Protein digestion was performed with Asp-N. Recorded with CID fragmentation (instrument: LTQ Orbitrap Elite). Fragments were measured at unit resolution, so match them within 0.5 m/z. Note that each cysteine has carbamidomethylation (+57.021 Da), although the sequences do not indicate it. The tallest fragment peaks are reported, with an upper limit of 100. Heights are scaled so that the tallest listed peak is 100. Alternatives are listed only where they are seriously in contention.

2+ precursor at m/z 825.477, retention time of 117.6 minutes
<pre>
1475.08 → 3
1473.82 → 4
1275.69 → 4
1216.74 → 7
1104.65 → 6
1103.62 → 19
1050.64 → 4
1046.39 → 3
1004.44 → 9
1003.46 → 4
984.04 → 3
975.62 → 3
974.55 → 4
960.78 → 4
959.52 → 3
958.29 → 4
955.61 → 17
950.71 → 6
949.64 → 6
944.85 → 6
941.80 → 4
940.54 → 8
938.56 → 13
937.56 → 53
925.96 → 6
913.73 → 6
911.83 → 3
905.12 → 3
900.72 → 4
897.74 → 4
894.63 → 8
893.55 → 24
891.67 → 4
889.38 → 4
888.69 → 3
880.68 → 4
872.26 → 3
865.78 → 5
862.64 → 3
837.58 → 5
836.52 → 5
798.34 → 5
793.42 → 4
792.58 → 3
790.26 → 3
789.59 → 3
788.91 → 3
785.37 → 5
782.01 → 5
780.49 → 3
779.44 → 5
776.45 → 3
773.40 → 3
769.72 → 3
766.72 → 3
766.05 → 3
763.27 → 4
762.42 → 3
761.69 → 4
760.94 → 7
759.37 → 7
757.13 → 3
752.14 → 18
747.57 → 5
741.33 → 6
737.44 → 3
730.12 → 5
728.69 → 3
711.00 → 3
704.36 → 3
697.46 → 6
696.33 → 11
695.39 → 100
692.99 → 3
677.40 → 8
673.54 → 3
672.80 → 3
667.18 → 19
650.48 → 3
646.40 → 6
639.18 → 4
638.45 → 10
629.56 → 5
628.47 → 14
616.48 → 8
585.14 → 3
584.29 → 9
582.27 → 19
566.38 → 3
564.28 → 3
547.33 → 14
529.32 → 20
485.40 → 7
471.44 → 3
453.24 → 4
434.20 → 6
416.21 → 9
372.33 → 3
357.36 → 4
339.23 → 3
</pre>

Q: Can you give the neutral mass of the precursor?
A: That works out to 1648.939 Da: (m/z − 1.00728) × 2.

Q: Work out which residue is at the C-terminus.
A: Threonine (T).

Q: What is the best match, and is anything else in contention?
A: [+42.0106]-SLGGPQIPVIVLKEGT (secure)

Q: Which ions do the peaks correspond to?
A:
| m/z | ion |
|---|---|
| 695.39 | b7+ |
| 937.56 | y9-H2O+ |
| 529.32 | y5-H2O+ |
| 1103.62 | b11+ |
| 582.27 | b6+ |
| 752.14 | y15-H2O++ |
| 955.61 | y9+ |
| 547.33 | y5+ |
| 696.33 | b7+ isotope |
| 638.45 | y12-H2O++ |
| 1004.44 | b10+ |
| 416.21 | y4-H2O+ |
| 677.40 | b7-H2O+ |
| 759.37 | y7+ |
| 1216.74 | b12+ |
| 646.40 | y6+ |
| 434.20 | y4+ |
| 1104.65 | b11+ isotope |
| 1473.82 | b14+ |
| 1050.64 | y10-H2O+ |
| 564.28 | b6-H2O+ |
| 339.23 | b4-H2O+ |